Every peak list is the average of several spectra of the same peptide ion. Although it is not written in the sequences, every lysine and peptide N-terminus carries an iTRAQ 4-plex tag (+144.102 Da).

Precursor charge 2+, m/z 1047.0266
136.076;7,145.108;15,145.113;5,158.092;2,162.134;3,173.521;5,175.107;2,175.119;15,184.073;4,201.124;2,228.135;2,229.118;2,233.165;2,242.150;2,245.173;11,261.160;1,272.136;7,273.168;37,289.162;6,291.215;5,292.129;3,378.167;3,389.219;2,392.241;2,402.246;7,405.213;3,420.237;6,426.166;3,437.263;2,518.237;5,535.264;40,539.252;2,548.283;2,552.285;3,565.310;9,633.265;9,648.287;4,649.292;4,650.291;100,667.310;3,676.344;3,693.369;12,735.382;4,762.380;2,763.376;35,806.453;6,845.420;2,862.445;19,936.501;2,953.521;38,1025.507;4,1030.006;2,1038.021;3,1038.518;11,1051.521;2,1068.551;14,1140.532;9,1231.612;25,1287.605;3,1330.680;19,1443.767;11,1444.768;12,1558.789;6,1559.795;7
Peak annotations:
175.119 y1+ +R
289.162 y2+ +N
402.246 y3+ +I
565.310 y4+ +Y
693.369 y5+ +Q
806.453 y6+ +I
953.521 y7+ +F
1068.551 y8+ +D
1231.612 y9+ +Y
1330.680 y10+ +V
1443.767 y11+ +I
1558.789 y12+ +D
273.168 b1+ +Q
420.237 b2+ +F
535.264 b3+ +D
650.291 b4+ +D
763.376 b5+ +I
862.445 b6+ +V
1025.507 b7+ +Y
1140.532 b8+ +D
1287.605 b9+ +F
158.092 y1-NH3+
272.136 y2-NH3+
548.283 y4-NH3+
676.344 y5-NH3+
936.501 y7-NH3+
1051.521 y8-NH3+
518.237 b3-NH3+
633.265 b4-NH3+
845.420 b6-NH3+
245.173 a1+
392.241 a2+
735.382 a5+
1038.021 precursor-H2O++
1038.518 precursor-NH3++
201.124 internal DI-CO
228.135 internal IN
229.118 internal DI
233.165 internal FI-CO
242.150 internal IQ
261.160 internal FI
292.129 internal QY
378.167 internal VYD
389.219 internal FIQ
405.213 internal IQY
426.166 internal YDF
539.252 internal YDFI
552.285 internal FIQY
136.076 imm(Y)
145.108 whole tag
1444.768 y11+ 13C
1559.795 y12+ 13C
ID: QFDDIVYDFIQYINR
Estimated confidence: 99%
Modifications: only the fixed ones; Calculated monoisotopic mass: 2092.0387 Da; Intensity explained: 93%

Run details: The sample comes from Plasmodium falciparum. MS/MS fragmentation: HCD.